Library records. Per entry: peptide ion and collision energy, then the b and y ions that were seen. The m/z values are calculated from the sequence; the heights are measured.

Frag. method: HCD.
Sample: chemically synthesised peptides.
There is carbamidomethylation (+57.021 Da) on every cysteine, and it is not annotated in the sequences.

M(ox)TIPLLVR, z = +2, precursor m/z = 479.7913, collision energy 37
175.119 | 16 "y1"
249.090 | 25 "b2"
274.187 | 4 "y2"
299.208 | 11 "y5++"
362.174 | 5 "b3"
387.271 | 9 "y3"
500.355 | 9 "y4"
597.408 | 100 "y5"
710.492 | 12 "y6"
811.540 | 5 "y7"

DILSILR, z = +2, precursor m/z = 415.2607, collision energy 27
175.119 | 4 "y1"
229.118 | 24 "b2"
288.203 | 3 "y2"
301.205 | 3 "y5++"
342.202 | 2 "b3"
357.747 | 1 "y6++"
401.287 | 8 "y3"
429.234 | 1 "b4"
488.319 | 49 "y4"
601.403 | 100 "y5"
714.487 | 1 "y6"

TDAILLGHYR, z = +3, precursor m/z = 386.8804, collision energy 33
175.119 | 28 "y1"
217.082 | 39 "b2"
238.124 | 11 "y3++"
266.635 | 9 "y4++"
288.119 | 11 "b3"
323.177 | 18 "y5++"
338.182 | 17 "y2"
379.719 | 13 "y6++"
401.203 | 2 "b4"
411.229 | 1 "b8++"
436.261 | 2 "y7++"
475.241 | 14 "y3"
532.263 | 100 "y4"
645.347 | 92 "y5"
758.431 | 72 "y6"
871.515 | 5 "y7"

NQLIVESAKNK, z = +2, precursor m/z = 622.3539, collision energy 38
147.113 | 3 "y1"
243.109 | 100 "b2"
261.156 | 17 "y2"
356.193 | 54 "b3"
388.219 | 1 "y7++"
389.251 | 15 "y3"
444.761 | 1 "y8++"
460.288 | 9 "y4"
469.277 | 4 "b4"
501.303 | 1 "y9++"
547.320 | 20 "y5"
568.345 | 1 "b5"
676.362 | 17 "y6"
697.388 | 1 "b6"
775.431 | 36 "y7"
888.515 | 28 "y8"
1001.599 | 18 "y9"

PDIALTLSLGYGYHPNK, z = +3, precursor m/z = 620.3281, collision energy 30
147.113 | 10 "y1"
213.087 | 55 "b2"
248.137 | 1 "y4++"
261.156 | 9 "y2"
326.171 | 29 "b3"
358.208 | 52 "y3"
397.208 | 29 "b4"
439.711 | 11 "y7++"
468.222 | 15 "y8++"
495.267 | 15 "y4"
510.292 | 22 "b5"
524.764 | 10 "y9++"
568.280 | 9 "y10++"
611.340 | 30 "b6"
624.822 | 6 "y11++"
658.331 | 6 "y5"
675.346 | 8 "y12++"
715.352 | 42 "y6"
724.424 | 6 "b7"
731.888 | 6 "y13++"
767.407 | 9 "y14++"
811.456 | 9 "b8"
823.949 | 4 "y15++"
878.416 | 29 "y7"
881.462 | 6 "y16++"
935.437 | 100 "y8"
981.562 | 3 "b10"
1048.521 | 21 "y9"
1135.553 | 36 "y10"
1248.637 | 9 "y11"
1349.685 | 6 "y12"

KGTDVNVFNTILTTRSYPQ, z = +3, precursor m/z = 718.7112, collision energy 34
147.076 | 14 "y1"
186.124 | 4 "b2"
244.129 | 76 "y2"
287.171 | 2 "b3"
308.158 | 2 "b6++"
357.693 | 4 "b7++"
402.198 | 7 "b4"
407.193 | 4 "y3"
431.227 | 3 "b8++"
483.256 | 4 "y8++"
488.248 | 3 "b9++"
501.267 | 10 "b5"
538.772 | 22 "b10++"
615.310 | 20 "b6"
650.326 | 7 "y5"
714.378 | 49 "b7"
751.373 | 17 "y6"
830.954 | 6 "b15++"
852.421 | 57 "y7"
861.446 | 28 "b8"
874.471 | 8 "b16++"
934.481 | 2 "y16++"
956.002 | 9 "b17++"
965.505 | 100 "y8"
975.489 | 14 "b9"
1076.537 | 21 "b10"
1078.589 | 15 "y9"
1179.637 | 7 "y10"
1189.621 | 6 "b11"
1293.680 | 4 "y11"
1302.705 | 1 "b12"

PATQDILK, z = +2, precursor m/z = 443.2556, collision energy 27
147.113 | 38 "y1"
169.097 | 47 "b2"
260.197 | 17 "y2"
270.145 | 7 "b3"
359.211 | 2 "y6++"
373.281 | 17 "y3"
398.203 | 5 "b4"
488.308 | 7 "y4"
513.230 | 30 "b5"
616.366 | 12 "y5"
626.314 | 16 "b6"
717.414 | 100 "y6"
739.398 | 7 "b7"
788.451 | 90 "y7"

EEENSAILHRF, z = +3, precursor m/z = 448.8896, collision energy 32
166.086 | 34 "y1"
230.127 | 4 "y3++"
259.092 | 4 "b2"
286.669 | 6 "y4++"
322.187 | 14 "y2"
343.211 | 12 "y5++"
378.729 | 8 "y6++"
422.245 | 13 "y7++"
459.246 | 48 "y3"
479.267 | 7 "y8++"
543.788 | 4 "y9++"
572.330 | 100 "y4"
608.309 | 3 "y10++"
685.414 | 33 "y5"
756.452 | 12 "y6"
843.484 | 11 "y7"

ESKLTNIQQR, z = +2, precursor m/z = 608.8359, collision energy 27
175.119 | 6 "y1"
303.178 | 10 "y2"
345.177 | 12 "b3"
431.236 | 26 "y3"
458.261 | 24 "b4"
500.799 | 43 "y8++"
544.315 | 63 "y9++"
544.320 | 63 "y4"
559.309 | 3 "b5"
658.363 | 31 "y5"
759.411 | 100 "y6"
786.436 | 4 "b7"
872.495 | 72 "y7"
1000.590 | 5 "y8"

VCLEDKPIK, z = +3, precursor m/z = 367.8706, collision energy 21
147.113 | 7 "y1"
179.128 | 1 "y3++"
243.176 | 1 "y4++"
260.106 | 10 "b2"
260.197 | 1 "y2"
300.689 | 8 "y5++"
357.250 | 11 "y3"
365.211 | 1 "y6++"
373.190 | 3 "b3"
421.753 | 31 "y7++"
478.250 | 1 "b8++"
485.345 | 5 "y4"
501.768 | 100 "y8++"
600.372 | 7 "y5"
617.260 | 1 "b5"
729.414 | 13 "y6"
745.355 | 1 "b6"
842.498 | 1 "y7"